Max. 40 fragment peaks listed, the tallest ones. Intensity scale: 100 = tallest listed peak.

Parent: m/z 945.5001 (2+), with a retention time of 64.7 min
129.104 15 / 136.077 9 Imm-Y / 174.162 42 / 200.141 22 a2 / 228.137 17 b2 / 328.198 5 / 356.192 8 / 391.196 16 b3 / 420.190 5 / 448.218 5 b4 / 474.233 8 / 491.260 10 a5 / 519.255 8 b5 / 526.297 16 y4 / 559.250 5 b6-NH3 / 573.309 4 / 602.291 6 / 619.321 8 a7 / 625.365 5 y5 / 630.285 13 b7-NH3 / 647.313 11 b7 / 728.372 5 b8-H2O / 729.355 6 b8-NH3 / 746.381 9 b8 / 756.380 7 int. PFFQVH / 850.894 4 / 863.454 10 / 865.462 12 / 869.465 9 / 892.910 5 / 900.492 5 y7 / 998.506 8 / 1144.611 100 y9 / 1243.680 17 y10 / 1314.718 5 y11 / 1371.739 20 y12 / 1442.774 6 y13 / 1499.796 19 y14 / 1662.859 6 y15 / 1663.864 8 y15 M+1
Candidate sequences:
1. NLYGAGAVPFFQVHLEK, firm, 99%
Precursor mass error: +1.1 ppm; Intensity explained: 72%; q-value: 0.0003; Measured neutral mass: 1888.986 Da

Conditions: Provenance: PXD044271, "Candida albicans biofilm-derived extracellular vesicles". The analysed material came from Candida albicans. Conditions of this sample: strain: SC5314; material: biofilm-derived extracellular vesicles; medium: RPMI 1640 with HEPES; time: 48 h biofilm growth. Enzyme: trypsin. MS instrument: Q Exactive HF.